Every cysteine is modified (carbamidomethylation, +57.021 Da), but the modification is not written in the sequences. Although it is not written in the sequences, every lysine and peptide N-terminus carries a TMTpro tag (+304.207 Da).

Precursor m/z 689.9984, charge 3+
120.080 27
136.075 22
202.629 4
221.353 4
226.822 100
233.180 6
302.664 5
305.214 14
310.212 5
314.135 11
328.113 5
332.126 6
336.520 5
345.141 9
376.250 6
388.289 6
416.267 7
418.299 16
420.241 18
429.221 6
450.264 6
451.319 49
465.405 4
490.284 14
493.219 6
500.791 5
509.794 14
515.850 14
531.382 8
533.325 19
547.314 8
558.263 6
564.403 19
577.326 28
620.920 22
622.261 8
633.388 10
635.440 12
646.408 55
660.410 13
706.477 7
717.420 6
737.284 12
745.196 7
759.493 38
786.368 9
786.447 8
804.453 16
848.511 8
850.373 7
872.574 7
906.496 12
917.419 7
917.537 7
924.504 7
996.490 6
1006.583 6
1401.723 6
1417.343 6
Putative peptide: ANSIFSYMLDEGNM(+15.99)R
Probability correct: 99%
Modifications: oxidation on M14; Error: +0.4 ppm; Bond coverage: 7 of 14; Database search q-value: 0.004; Protein match: Microtubule binding protein (Bd1167, Q6MNS1); Stretches of unproven order: N2-S3, I4-S6, Y7-M8, G12-R15
Assigned peaks:
120.08: imm(F)
136.08: imm(Y)
305.21: cleaved tag
376.25: b1
429.22: y4-64
493.22: y4
558.26: y5-64
577.33: b3
622.26: y5
737.28: y6
786.37: y7-64
850.37: y7
906.50: b6-18
917.42: y8-64
924.50: b6

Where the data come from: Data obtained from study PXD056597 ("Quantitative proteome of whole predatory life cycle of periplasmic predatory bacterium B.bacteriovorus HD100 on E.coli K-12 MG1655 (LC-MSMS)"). Sample origin: Bdellovibrio bacteriovorus HD100. Conditions of this sample: strain: HD100 and K-12 MG1655; material: cell pellet; genotype: wild type; medium: Ca/HEPES buffer. The enzyme used for digestion was trypsin. Measurements were performed with Orbitrap Fusion Lumos as the instrument.